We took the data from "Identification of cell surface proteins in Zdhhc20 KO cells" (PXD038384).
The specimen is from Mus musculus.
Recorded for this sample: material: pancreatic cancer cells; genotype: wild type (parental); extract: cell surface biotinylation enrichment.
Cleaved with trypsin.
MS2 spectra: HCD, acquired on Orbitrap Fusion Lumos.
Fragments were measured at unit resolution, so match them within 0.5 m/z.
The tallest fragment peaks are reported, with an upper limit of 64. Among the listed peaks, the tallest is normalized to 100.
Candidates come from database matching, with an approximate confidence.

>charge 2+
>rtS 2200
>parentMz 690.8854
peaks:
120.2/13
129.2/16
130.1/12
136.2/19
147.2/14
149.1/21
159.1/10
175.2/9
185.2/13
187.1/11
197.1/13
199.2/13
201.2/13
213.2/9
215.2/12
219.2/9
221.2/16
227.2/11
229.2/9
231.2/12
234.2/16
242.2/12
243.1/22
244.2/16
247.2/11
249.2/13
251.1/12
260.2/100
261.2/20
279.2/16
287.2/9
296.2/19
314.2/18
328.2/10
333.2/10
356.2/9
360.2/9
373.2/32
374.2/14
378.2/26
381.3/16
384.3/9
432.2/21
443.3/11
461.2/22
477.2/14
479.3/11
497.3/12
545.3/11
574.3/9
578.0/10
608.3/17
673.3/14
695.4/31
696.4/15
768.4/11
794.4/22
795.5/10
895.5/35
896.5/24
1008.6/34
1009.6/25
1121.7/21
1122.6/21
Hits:
1. MQILTVSGGLFSK [fairly confident, 90%]
PTMs: none; Elemental formula: C62H105N15O18S; Theoretical neutral mass: 1379.7483 Da; From protein: Receptor-type tyrosine-protein phosphatase beta (Ptprb, B2RU80); Protein positions: 1064-1076; Species: Mus musculus
Fragment ions:
  120.2 imm. F
  129.2 y1-H2O
  147.2 y1
  234.2 y2
  242.2 b2-H2O
  243.1 b2-NH3
  260.2 b2
  356.2 b3-NH3
  373.2 b3
  381.3 y3
  608.3 y6
  695.4 y7
  696.4 y7 iso1
  794.4 y8
  795.5 y8 iso1
  895.5 y9
  896.5 y9 iso1
  1008.6 y10
  1009.6 y10 iso1
  1121.7 y11